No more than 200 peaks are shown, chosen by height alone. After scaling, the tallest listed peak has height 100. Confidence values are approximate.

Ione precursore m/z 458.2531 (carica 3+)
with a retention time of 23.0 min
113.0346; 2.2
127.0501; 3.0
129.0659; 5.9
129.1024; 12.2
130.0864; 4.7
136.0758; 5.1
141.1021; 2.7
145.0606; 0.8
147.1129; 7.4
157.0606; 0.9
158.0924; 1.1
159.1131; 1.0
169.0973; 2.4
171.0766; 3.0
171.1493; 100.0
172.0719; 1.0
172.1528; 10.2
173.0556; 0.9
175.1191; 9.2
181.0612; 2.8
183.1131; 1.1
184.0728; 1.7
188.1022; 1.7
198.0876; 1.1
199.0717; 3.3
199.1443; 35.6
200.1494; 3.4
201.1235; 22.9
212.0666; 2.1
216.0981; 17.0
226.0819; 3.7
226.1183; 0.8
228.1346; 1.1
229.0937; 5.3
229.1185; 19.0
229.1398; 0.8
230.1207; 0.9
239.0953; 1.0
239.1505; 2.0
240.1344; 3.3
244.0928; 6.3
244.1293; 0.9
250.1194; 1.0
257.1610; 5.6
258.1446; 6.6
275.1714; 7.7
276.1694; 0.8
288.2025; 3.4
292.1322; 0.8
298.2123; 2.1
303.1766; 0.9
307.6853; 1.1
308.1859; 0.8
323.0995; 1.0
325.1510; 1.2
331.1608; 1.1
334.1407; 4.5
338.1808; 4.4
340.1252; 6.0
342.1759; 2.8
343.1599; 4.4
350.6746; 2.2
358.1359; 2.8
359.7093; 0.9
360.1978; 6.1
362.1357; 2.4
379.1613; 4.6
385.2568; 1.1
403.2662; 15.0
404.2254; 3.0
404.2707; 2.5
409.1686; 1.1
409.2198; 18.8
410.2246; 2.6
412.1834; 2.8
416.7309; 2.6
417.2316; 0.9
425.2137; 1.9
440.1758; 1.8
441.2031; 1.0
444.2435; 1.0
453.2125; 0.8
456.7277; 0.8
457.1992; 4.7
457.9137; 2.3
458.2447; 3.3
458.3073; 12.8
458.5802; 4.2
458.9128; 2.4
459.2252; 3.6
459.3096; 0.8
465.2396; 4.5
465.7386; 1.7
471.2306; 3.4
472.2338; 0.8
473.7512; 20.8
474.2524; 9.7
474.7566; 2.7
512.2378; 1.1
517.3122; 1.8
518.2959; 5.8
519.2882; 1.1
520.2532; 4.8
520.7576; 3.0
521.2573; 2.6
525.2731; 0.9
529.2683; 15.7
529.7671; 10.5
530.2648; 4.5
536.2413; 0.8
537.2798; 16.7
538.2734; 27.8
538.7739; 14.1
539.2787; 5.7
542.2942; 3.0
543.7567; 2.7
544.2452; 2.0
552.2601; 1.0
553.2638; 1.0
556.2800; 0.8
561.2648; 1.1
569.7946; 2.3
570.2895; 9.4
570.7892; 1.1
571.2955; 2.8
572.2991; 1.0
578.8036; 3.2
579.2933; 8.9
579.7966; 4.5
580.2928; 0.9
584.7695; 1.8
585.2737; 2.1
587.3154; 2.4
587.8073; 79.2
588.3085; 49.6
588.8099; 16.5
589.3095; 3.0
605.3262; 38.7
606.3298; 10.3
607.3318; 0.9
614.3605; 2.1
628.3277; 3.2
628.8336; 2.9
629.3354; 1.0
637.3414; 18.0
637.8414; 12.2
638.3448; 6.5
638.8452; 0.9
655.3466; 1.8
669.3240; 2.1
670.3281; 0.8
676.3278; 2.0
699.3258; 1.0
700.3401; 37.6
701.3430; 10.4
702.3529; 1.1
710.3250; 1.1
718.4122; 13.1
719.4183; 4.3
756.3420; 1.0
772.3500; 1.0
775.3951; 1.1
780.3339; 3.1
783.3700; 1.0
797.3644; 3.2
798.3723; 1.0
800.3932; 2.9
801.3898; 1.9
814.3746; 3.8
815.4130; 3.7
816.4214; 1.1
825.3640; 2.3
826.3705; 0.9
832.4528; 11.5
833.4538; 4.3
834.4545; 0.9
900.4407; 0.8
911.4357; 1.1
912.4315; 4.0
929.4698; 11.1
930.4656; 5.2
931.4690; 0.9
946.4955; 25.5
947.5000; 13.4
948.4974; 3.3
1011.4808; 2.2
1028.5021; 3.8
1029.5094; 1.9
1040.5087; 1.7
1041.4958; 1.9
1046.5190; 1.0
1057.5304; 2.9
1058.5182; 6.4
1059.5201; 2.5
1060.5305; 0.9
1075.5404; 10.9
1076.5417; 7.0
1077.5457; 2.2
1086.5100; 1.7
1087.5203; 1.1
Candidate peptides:
1. VVVENNLSDKQK, 99%
Modifications: none
Monoisotopic mass: 1371.7358 Da
Observed mass: 1371.737 Da
Ions assigned:
129.10 y1-H2O
130.09 y1-NH3
147.11 y1
171.15 a2
172.15 a2 iso1
183.11 internal LS-H2O
199.14 b2
200.15 b2 iso1
201.12 internal LS
226.08 internal EN-H2O
228.13 internal NL
229.09 internal NN
229.12 internal VE
230.12 internal VE iso1
244.09 internal EN
244.13 internal DK
257.16 y2-H2O
258.14 y2-NH3
275.17 y2
298.21 b3
325.15 internal VEN-H2O
331.16 internal SDK
340.13 internal ENN-H2O
342.18 internal NNL
343.16 internal VEN
358.14 internal ENN
359.71 y6²⁺
385.26 y3-H2O
403.27 y3
404.27 y3 iso1
416.73 y7²⁺
417.23 y7²⁺ iso1
444.24 internal LSDK
465.24 y8-NH3²⁺
465.74 y8-NH3²⁺ iso1
473.75 y8²⁺
474.25 y8²⁺ iso1
474.76 y8²⁺ iso2
518.30 y4
529.27 y9-H2O²⁺
529.77 y9-H2O²⁺ iso1
530.26 y9-H2O²⁺ iso2
538.27 y9²⁺
538.77 y9²⁺ iso1
539.28 y9²⁺ iso2
578.80 y10-H2O²⁺
579.29 y10-NH3²⁺
579.80 y10-NH3²⁺ iso1
580.29 y10-NH3²⁺ iso2
587.32 y5-H2O
587.81 y10²⁺
588.31 y10²⁺ iso1
588.81 y10²⁺ iso2
589.31 y10²⁺ iso3
605.33 y5
606.33 y5 iso1
607.33 y5 iso2
637.34 y11²⁺
637.84 y11²⁺ iso1
638.34 y11²⁺ iso2
638.85 y11²⁺ iso3
655.35 b6
718.41 y6
719.42 y6 iso1
832.45 y7
833.45 y7 iso1
834.45 y7 iso2
929.47 y8-NH3
930.47 y8-NH3 iso1
931.47 y8-NH3 iso2
946.50 y8
947.50 y8 iso1
948.50 y8 iso2
1057.53 y9-H2O
1058.52 y9-NH3
1059.52 y9-NH3 iso1
1060.53 y9-NH3 iso2
1075.54 y9
1076.54 y9 iso1
1077.55 y9 iso2
Likely interfering peptide: TNYQAYR, 2+, precursor 458.22. Ions: y1 175.12, b2 216.10, y2 338.18, b3 379.16, y3 409.22, y4 537.28, y5 700.34

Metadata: The material is from Homo sapiens. Note that fragmentation was by HCD.